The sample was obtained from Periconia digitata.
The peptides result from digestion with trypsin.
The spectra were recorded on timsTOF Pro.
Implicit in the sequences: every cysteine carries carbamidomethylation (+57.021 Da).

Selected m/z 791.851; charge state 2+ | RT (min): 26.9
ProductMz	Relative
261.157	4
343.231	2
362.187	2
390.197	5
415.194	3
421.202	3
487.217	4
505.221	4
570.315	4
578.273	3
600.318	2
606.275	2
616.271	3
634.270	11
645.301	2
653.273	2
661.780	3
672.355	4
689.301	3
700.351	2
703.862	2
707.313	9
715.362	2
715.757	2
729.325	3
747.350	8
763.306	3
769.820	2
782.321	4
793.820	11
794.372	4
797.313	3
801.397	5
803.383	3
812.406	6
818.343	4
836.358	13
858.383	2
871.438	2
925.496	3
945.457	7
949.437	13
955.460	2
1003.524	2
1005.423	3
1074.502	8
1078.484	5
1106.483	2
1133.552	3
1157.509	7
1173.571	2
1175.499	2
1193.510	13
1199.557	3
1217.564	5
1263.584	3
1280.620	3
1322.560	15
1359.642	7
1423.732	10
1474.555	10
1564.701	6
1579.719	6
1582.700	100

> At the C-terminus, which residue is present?
Lysine [K].

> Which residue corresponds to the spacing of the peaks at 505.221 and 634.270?
The step is 129.049; glutamate (E) has residue mass 129.043 and matches it.

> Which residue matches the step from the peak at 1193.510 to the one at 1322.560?
The gap equals 129.050 and corresponds to glutamate (E), which has a residue mass of 129.043.

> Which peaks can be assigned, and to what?
1582.700: parent+
1322.560: y12+
949.437: y9+
1193.510: y11+
836.358: y8+
634.270: b5+
707.313: y7+
747.350: b6+
1078.484: y10+
390.197: b3+
505.221: b4+
487.217: b4-H2O+
818.343: y8-H2O+
261.157: b2+
578.273: y6+
689.301: y7-H2O+
661.780: y12++
1005.423: b8+
1175.499: y11-H2O+
1106.483: b9+
858.383: b7-H2O+
606.275: a5+
653.273: y12-NH3++

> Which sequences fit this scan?
FLEDEIEETGASDK
Reliability: very strong
Not ruled out: none